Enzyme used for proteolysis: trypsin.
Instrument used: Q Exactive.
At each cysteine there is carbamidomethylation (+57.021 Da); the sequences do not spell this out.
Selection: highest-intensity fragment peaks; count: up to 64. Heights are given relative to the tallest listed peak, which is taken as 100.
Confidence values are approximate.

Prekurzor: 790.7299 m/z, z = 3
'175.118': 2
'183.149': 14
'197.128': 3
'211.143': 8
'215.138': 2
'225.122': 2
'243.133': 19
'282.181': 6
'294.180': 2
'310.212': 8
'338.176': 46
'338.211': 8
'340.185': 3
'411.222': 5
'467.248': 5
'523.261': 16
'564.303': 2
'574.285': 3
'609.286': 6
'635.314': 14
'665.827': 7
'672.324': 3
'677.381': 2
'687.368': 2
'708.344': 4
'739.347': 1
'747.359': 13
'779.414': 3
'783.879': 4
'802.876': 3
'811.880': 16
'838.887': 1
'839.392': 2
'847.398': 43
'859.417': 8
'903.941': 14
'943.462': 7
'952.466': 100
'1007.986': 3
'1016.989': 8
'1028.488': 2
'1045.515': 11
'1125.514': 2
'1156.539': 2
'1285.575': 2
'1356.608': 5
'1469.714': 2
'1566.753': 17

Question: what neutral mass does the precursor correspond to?
2369.168 Da, i.e. (m/z − 1.00728) × 3.

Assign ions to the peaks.
175.118 is y1 +R | 779.414 is y6 | 1045.515 is y8 +HE | 523.261 is y8++ | 609.286 is y10++ +GD | 665.827 is y11++ +L | 747.359 is y12++ +Y | 811.880 is y13++ +E | 847.398 is y14++ +A | 903.941 is y15++ +L | 952.466 is y16++ +P | 225.122 is b2 +[Gln->pyro-Glu]-QL | 338.211 is b3 +L | 467.248 is b4 +E | 564.303 is b5 +P | 677.381 is b6 +L | 1028.488 is y8-NH3 | 802.876 is y13-H2O++ | 838.887 is y14-NH3++ | 943.462 is y16-H2O++ | 1007.986 is b18-H2O++ | 197.128 is a2 | 310.212 is a3 | 183.149 is internal PL-CO | 211.143 is internal PL | 215.138 is internal LE-CO | 243.133 is internal LE | 282.181 is internal PLA | 340.185 is internal LEP | 411.222 is internal EPLA | 574.285 is internal PLAEY | 687.368 is internal PLAEYL | 839.392 is y14-NH3++ isotope

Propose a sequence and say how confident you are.
* [Gln->pyro-Glu]-QLLEPLAEYLGDHEIGRDYR [0.99]

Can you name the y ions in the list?
y1, y6, y8, y10, y11, y12, y13, y14, y15 and y16.